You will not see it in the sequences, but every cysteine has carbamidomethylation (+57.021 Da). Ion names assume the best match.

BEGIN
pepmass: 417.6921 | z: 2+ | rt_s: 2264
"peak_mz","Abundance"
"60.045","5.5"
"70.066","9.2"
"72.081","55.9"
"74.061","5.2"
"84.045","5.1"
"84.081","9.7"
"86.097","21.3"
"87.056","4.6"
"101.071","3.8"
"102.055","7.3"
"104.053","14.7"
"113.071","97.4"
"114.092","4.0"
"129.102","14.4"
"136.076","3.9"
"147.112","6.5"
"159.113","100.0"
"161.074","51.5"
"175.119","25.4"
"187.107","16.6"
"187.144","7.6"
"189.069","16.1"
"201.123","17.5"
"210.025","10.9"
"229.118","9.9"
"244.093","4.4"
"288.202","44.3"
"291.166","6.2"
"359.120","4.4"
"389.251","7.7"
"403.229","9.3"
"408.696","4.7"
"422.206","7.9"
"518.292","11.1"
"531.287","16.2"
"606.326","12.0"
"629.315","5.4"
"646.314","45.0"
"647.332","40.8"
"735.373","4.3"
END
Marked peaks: 175.119 -> y1 +R, 288.202 -> y2 +L, 403.229 -> y3 +D, 531.287 -> y4 +Q, 646.314 -> y5 +D, 189.069 -> b2 +GM, 161.074 -> a2, 359.120 -> internal DQD, 84.045 -> Imm-Q-NH3, 86.097 -> Imm-L/I, 101.071 -> Imm-Q, 104.053 -> Imm-M
Proposed sequence: GMDQDLR, almost certain
Mods: none
Monoisotopic mass: 833.3702 Da
Bonds covered: 5 of 6
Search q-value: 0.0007
Precursor neutral mass: 833.370 Da
Likely interfering peptide: VEAIMGSK/2 at m/z 417.72, with 147.112 -> y1, 229.118 -> b2, 291.166 -> y3, 422.206 -> y4, 606.326 -> y6, 735.373 -> y7

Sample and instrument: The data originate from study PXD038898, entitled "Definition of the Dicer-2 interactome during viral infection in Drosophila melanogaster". The material is from Drosophila melanogaster. Experimental condition: material: whole adult flies; extract: anti-GFP immunoprecipitate. The digest was prepared with trypsin. Spectrometer: Q Exactive.